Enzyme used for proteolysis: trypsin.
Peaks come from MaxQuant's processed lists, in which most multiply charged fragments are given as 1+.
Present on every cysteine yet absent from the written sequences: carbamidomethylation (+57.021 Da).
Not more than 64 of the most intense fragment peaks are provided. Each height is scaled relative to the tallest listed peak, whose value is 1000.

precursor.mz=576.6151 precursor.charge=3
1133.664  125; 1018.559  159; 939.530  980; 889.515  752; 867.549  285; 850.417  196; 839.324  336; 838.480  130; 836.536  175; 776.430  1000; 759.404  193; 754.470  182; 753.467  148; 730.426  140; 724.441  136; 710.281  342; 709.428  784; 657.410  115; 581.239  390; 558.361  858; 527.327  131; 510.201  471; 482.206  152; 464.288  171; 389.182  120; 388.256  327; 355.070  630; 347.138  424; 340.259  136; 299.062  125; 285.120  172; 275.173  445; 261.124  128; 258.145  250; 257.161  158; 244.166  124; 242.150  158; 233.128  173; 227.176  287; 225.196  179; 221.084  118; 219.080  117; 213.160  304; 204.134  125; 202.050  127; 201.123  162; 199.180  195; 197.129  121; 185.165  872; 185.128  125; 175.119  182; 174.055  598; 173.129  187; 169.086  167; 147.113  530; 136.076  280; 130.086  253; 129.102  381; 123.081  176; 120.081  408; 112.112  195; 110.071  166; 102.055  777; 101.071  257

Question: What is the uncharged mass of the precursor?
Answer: Neutral mass = 3 × (m/z − 1.00728) = 1726.823 Da.

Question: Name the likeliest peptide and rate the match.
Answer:
* M[+15.9949]AQYAEELW[+31.9898]GLLQK (fairly high, 90%)

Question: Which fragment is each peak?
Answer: 101.07 = immonium Q; 102.06 = immonium E; 129.10 = y(1)-H2O; 130.09 = y(1)-NH3; 136.08 = immonium Y; 147.11 = y(1); 219.08 = b(2); 257.16 = y(2)-H2O; 258.15 = y(2)-NH3; 275.17 = y(2); 347.14 = b(3); 388.26 = y(3); 389.18 = internal-LW[+31.9898]G; 482.21 = a(4); 510.20 = b(4); 558.36 = y(5); 581.24 = b(5); 710.28 = b(6); 759.40 = y(6)-NH3; 776.43 = y(6); 839.32 = b(7); 889.52 = y(7); 1018.56 = y(8)

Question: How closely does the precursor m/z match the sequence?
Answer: Computed m/z 576.6152, giving -0.1 ppm error.

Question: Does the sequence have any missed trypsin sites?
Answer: No missed sites.

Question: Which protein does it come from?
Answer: Ferredoxin--NADP reductase, chloroplastic (LOC104241035, A0A1U7XQ91, Nicotiana sylvestris), residues 299 to 312; the same sequence is also encoded elsewhere (other genes: 2).